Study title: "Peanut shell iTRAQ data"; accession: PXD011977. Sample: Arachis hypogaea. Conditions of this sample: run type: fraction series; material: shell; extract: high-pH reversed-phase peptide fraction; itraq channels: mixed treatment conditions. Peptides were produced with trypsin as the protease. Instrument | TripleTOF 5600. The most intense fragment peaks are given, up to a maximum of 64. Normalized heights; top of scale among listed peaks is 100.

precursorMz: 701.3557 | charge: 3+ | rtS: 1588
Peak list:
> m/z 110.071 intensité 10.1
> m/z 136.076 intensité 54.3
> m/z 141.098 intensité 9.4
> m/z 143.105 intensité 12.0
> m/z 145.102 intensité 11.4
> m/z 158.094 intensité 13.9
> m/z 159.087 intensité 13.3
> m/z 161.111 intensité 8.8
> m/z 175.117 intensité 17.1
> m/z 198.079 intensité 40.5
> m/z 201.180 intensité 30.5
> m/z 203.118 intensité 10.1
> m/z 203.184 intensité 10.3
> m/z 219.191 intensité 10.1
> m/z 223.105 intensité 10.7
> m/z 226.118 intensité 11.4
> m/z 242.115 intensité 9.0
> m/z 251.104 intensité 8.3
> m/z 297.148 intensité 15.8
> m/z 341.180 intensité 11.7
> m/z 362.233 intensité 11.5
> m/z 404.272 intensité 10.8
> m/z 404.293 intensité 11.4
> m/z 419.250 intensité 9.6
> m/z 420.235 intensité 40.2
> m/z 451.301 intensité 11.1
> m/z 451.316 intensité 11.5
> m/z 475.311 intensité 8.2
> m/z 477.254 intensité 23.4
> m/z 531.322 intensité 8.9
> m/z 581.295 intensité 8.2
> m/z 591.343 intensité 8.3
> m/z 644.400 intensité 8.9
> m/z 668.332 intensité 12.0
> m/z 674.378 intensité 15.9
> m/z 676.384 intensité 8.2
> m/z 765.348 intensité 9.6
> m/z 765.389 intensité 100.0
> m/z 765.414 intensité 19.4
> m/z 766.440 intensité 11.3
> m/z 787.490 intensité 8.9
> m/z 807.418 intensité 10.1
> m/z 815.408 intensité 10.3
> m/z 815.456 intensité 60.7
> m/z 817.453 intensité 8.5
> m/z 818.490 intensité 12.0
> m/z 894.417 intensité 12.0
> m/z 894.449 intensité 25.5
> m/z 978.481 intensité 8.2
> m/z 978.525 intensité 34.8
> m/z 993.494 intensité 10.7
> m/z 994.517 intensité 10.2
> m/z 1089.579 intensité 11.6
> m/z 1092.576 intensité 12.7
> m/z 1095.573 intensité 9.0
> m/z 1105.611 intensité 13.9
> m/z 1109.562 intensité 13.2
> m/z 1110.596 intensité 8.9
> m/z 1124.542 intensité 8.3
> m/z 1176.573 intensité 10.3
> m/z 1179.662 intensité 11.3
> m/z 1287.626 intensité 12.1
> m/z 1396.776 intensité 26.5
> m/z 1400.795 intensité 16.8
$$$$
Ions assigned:
ion	m/z
y1 +R	175.117
y5	581.295
y6 +S	668.332
y7 +P	765.389
y8 +E	894.417
y9 +V	993.494
y10 +M	1124.542
y11 +Y	1287.626
b1 +(itraq8)-D	420.235
b2 +G	477.254
b5 +PQL	815.456
b6 +Y	978.525
b7 +M	1109.562
y1-NH3	158.094
internal PQ	226.118
internal PSGV	341.180
imm. Y	136.076
Putative peptide: (itraq8)-DGPQLYMVEPSGVSYR (prob. 0.99)
Formula: C86[13C]7H144N23[15N]O29S
Precursor error: -0.2 ppm
Bond coverage: 10 of 15
Neutral mass: 2101.045 Da
Order not shown by the fragments: P3-L5, G12-Y15